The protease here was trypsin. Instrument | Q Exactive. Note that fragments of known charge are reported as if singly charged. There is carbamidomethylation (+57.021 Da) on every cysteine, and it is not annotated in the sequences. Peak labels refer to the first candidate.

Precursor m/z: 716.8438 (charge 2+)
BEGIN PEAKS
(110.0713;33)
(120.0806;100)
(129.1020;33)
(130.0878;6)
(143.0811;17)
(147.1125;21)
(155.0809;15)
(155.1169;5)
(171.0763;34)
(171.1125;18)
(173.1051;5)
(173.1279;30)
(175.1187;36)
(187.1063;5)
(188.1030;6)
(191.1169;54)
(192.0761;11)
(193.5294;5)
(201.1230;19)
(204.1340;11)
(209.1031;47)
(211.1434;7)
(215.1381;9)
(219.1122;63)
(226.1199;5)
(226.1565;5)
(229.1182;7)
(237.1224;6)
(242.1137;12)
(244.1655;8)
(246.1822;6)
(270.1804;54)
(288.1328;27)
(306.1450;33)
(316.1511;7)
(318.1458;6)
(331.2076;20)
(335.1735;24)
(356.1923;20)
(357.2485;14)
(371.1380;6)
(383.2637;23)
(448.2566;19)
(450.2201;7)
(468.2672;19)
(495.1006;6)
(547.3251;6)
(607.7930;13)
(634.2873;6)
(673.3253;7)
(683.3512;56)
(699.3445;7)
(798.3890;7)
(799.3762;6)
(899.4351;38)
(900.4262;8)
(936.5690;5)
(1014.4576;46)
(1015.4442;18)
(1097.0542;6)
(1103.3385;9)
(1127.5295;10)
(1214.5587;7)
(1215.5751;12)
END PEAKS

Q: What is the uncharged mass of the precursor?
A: It comes to 1431.673 Da, via (m/z − 1.00728) × 2.

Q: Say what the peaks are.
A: 175.1187 (y1 +R); 331.2076 (y3 +GV); 468.2672 (y4 +H); 683.3512 (y6 +SQ); 798.3890 (y7 +D); 899.4351 (y8 +T); 450.2201 (y8++); 1014.4576 (y9 +D); 1127.5295 (y10 +L); 1214.5587 (y11 +S); 607.7930 (y11++); 219.1122 (b2 +FA); 306.1450 (b3 +S); 288.1328 (b3-H2O); 191.1169 (a2); 173.1279 (SL-CO internal); 201.1230 (SL internal); 229.1182 (LD internal); 316.1511 (SLD internal); 110.0713 (imm. H); 120.0806 (imm. F)

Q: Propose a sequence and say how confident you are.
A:
1. FASLDTDSQHGVR - 0.99

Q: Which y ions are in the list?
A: y1, y3, y4, y6, y7, y8, y9, y10 and y11.

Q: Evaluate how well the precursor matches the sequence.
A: Using the theoretical m/z of 716.8444, one obtains an error of -0.8 ppm.